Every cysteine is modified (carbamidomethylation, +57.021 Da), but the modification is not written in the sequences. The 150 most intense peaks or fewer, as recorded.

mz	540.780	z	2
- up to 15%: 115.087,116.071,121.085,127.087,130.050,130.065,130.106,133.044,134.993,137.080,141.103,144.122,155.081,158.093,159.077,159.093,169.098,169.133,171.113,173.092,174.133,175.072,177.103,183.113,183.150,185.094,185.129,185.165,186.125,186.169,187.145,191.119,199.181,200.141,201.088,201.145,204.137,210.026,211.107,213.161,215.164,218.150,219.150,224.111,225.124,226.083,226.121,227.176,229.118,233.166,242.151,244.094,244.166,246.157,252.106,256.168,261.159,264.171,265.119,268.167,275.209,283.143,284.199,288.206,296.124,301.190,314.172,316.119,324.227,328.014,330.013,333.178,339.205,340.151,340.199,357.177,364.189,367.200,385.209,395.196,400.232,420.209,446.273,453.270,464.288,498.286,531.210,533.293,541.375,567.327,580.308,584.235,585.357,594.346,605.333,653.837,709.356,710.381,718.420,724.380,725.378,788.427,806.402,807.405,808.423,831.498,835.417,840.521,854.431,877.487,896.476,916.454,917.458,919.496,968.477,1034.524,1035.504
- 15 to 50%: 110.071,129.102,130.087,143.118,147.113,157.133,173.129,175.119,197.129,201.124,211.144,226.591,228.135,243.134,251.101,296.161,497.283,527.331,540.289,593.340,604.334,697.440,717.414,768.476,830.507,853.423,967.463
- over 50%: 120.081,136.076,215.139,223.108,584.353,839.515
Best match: INEMFSIAR
Match confidence: confident, 99%
PTMs: none
Chemical formula: C47H77N13O14S
Calculated monoisotopic mass: 1079.5434 Da
Intensity explained: 15%
Bond coverage: 7 of 8
Residues the ladder does not order: S6-I7
Marked peaks:
120.081  immonium F
121.085  immonium F isotope
158.093  y1-NH3
175.119  y1
200.141  a2
211.107  b2-NH3
228.135  b2
246.157  y2
340.151  b3-NH3
357.177  b3
446.273  y4
593.340  y5
594.346  y5 isotope
724.380  y6
725.378  y6 isotope
853.423  y7
854.431  y7 isotope
967.463  y8
Probable second peptide in the scan: ELAAIGPALAR, charge 2, m/z 541.32; its peaks: b2 243.134, b3 314.172, b4 385.209, y5 527.331, y6 584.353, y7 697.440, y8 768.476, y9 839.515

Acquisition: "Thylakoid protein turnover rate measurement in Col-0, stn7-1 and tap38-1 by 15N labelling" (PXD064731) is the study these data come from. The sample derives from Arabidopsis thaliana. Sample details: strain: Col-0; genotype: wild type; treatment: 15N metabolic labelling. Digested with trypsin. Setup: Orbitrap Exploris 240, HCD.